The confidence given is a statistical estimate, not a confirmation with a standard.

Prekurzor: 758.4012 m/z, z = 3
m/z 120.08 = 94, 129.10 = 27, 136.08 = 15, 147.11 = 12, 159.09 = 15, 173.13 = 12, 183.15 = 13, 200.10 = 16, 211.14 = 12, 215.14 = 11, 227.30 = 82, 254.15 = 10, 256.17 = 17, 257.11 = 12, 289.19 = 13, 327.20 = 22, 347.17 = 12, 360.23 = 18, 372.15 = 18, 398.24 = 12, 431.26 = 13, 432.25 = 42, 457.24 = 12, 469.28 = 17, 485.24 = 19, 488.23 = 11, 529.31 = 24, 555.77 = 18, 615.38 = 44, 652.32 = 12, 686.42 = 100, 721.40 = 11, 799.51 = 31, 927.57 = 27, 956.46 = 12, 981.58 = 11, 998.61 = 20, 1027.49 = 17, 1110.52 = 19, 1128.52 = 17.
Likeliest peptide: AGGGEISQQQATFAQIAAIAAAAK, 0.99
PTMs: none; Matched intensity: 64%; Backbone bonds with an ion: 14 of 23
Ion assignments: imm. F at 120.08, y1-H2O at 129.10, y1 at 147.11, QA internal at 200.10, IAA internal at 256.17, y3 at 289.19, AAIA internal at 327.20, FAQ internal at 347.17, y4 at 360.23, b5 at 372.15, y5 at 431.26, a6 at 457.24, b6 at 485.24, y7 at 615.38, y8 at 686.42, y9 at 799.51, y10 at 927.57, b10 at 956.46, y11-NH3 at 981.58, y11 at 998.61, b11 at 1027.49, b12-H2O at 1110.52, b12 at 1128.52

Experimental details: organism=Arabidopsis thaliana. Recorded for this sample: strain: Col-0; material: seedlings, 7-day-old; extract: streptavidin pull-down of biotinylated proteins, on-bead trypsin digest. Peptides were produced with trypsin as the protease. The instrument was Orbitrap Exploris 480, and the fragmentation method was HCD.